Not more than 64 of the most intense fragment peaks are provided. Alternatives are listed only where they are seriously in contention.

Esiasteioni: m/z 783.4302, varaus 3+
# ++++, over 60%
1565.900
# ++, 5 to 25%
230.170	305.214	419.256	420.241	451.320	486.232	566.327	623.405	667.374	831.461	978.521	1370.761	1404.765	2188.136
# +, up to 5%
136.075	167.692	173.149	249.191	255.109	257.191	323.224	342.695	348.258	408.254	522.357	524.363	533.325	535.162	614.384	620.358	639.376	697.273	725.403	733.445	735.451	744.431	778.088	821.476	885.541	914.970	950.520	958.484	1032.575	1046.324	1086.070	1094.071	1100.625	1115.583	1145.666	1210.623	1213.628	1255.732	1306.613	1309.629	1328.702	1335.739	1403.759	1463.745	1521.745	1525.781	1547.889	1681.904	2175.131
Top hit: [TMTpro]-NFTPVDDRVDYVTAK[TMTpro] [confident, 99%]
Molecular formula: C93[13C]14H168N22[15N]4O32; Error: +0.8 ppm; Intensity explained: 28%; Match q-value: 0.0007; From protein: Nebulin (Neb, A0A571BF58); Protein positions: 4879-4893; Protein's organism: Mus musculus; Precursor neutral mass: 2347.269 Da; Peptide ends: one end was not made by the enzyme
Ion assignments: 451.320 -> y1, 305.214 -> whole tag, 667.374 -> b3, 1370.761 -> y9, 623.405 -> y3, 978.521 -> b6, 419.256 -> b1, 566.327 -> b2, 486.232 -> internal VDDR, 522.357 -> y2, 1255.732 -> y8, 1463.745 -> b10, 885.541 -> y5, 1681.904 -> y12, 136.075 -> Y immonium, 639.376 -> a3

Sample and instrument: The sample comes from Mus musculus. Sample conditions: strain: C57BL/6J; genotype: wild type; mixed in run: ages 6, 15, 24 and 30 months. The digestion used trypsin. Analysis was carried out on Orbitrap Fusion Lumos.